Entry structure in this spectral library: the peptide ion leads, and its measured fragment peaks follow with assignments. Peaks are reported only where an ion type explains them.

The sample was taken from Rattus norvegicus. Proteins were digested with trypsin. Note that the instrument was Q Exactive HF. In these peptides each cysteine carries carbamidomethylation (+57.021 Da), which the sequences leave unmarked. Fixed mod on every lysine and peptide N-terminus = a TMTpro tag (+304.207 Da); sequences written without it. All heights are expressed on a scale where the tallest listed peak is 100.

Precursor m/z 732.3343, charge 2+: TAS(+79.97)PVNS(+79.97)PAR
175.119 / 44 (y1)
305.214 / 10 (cleaved tag)
326.182 / 10 (y3-NH3)
343.208 / 100 (y3)
406.261 / 19 (b1)
412.230 / 15 (y4-H3PO4)
477.299 / 13 (b2)
526.273 / 24 (y5-H3PO4)
546.320 / 87 (b3-H3PO4)
722.393 / 96 (y7-H3PO4)
742.442 / 14 (b5-H3PO4)
820.369 / 27 (y7)
856.484 / 13 (b6-H3PO4)
1463.658 / 12 (precursor)
Match probability: 0.99

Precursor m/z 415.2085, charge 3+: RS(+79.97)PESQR
112.087 / 13 (imm(R-NH3))
158.092 / 9 (y1-NH3)
175.119 / 35 (y1)
227.102 / 7 (int PE)
231.161 / 38 (b1²⁺)
308.655 / 7 (y5²⁺)
390.209 / 33 (y3)
501.241 / 16 (y4-H2O)
519.250 / 13 (y4)
530.336 / 81 (b2-H3PO4)
598.294 / 7 (y5-H2O)
599.275 / 7 (y5-NH3)
600.318 / 45 (a2)
616.304 / 100 (y5)
628.313 / 37 (b2)
685.326 / 20 (y6-H3PO4)
1243.611 / 13 (precursor)
Match probability: 0.99